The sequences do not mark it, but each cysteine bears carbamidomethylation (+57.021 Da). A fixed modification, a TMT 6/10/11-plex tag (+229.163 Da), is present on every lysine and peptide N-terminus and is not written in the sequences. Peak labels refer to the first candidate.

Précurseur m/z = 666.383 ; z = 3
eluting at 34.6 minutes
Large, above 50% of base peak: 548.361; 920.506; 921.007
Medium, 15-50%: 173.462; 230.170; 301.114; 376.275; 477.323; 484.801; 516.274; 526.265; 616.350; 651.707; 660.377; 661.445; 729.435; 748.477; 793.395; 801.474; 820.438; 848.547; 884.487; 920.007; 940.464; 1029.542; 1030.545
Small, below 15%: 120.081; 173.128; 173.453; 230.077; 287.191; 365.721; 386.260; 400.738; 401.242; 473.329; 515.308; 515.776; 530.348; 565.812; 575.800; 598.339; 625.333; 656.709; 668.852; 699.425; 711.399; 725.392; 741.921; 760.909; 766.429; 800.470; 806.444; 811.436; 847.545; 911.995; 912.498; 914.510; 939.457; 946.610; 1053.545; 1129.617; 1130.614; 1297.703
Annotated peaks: {"tag ion": 230.170, "b1+": 287.191, "y1+": 376.275, "b2+": 386.260, "y2+": 477.323, "b3+": 515.308, "y3-H2O+": 530.348, "y3+": 548.361, "b4-H2O+": 598.339, "b4+": 616.350, "prec-H2O+++": 660.377, "y4+": 661.445, "b5+": 729.435, "y12++": 741.921, "y5+": 748.477, "b6+": 800.470, "y13++": 806.444, "y6+": 847.545, "b7+": 914.510, "y7+": 946.610}
Top candidate: GVETIANDVVSLATK plus a sodium ion in place of a proton (+21.982 Da), site not determined
Assignment confidence: probable, 90%
Protein's organism: Homo sapiens

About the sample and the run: Species sampled: Homo sapiens. Sample conditions: material: sperm from semen; clinical group: normal. Enzymatic digestion was performed using trypsin. Fragment spectra were generated by HCD and measured on Orbitrap Fusion.